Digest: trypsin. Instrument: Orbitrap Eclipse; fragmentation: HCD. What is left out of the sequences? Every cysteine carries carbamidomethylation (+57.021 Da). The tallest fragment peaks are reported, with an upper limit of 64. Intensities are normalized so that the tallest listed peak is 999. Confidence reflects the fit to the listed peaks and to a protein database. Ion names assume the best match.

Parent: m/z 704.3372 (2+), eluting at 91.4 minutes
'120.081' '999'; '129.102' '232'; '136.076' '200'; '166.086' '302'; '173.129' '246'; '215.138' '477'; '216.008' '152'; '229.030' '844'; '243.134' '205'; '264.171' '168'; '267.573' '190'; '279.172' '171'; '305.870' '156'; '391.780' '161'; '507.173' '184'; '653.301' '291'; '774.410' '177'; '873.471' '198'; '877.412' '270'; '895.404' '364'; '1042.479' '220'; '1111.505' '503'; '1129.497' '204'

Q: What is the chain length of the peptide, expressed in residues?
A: A total of 11 residues.

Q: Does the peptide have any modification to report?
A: No.

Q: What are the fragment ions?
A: y1 (166.086), y2 (279.172), b2 (243.134), b5 (653.301), b7 (895.404), b8 (1042.479), b9 (1129.497), b7-18 (877.412), b9-18 (1111.505), a2 (215.138), imm(F) (120.081)

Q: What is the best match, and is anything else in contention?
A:
* ELICHNQFSLF - 99%

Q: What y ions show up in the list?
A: y1 and y2.

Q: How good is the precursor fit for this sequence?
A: The calculated value is m/z 704.3399, and the resulting error is -3.9 ppm.

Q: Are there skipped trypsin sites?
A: Count: 0.

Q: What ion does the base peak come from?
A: m/z 120.081: imm(F), the immonium ion of phenylalanine.